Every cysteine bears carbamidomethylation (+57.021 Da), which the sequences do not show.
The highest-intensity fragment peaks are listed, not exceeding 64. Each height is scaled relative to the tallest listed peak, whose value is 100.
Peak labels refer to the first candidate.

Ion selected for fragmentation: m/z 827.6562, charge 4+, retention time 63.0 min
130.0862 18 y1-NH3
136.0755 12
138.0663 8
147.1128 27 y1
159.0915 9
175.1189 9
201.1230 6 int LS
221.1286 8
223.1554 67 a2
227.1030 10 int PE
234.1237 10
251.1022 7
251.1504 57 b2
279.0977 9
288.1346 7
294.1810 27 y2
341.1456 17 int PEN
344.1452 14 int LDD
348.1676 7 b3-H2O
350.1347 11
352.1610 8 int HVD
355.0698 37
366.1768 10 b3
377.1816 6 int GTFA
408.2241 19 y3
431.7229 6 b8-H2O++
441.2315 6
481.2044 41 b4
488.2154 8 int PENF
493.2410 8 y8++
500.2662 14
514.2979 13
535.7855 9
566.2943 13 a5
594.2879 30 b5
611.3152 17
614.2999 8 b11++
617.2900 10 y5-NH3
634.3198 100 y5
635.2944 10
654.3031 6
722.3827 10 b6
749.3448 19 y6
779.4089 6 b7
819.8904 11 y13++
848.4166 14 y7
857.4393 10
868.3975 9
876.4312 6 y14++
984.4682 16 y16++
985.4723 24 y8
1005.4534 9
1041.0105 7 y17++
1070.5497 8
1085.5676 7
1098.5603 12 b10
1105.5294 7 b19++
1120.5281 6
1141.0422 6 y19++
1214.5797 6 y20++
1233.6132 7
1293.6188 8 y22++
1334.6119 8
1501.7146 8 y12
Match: HLDDLKGTFAQ[Deamidated]LSELHCDKLHVDPENFK
Reliability: very high
Molecular formula: C146H223N39O47S; Error: -0.7 ppm; Bonds covered: 22 of 27; Precursor neutral mass: 3306.596 Da

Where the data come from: The biological material was derived from Homo sapiens. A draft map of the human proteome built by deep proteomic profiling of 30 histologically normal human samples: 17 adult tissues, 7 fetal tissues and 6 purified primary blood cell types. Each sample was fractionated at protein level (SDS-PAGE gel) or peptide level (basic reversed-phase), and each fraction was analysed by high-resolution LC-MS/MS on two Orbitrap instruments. The sample: clinical group: histologically normal; time: fetal; material: heart; extract: SDS-PAGE gel protein fractionation; method: gel fractionation, LTQ Orbitrap Velos; fraction: 24. Proteolysis was carried out with trypsin. Fragmentation = HCD.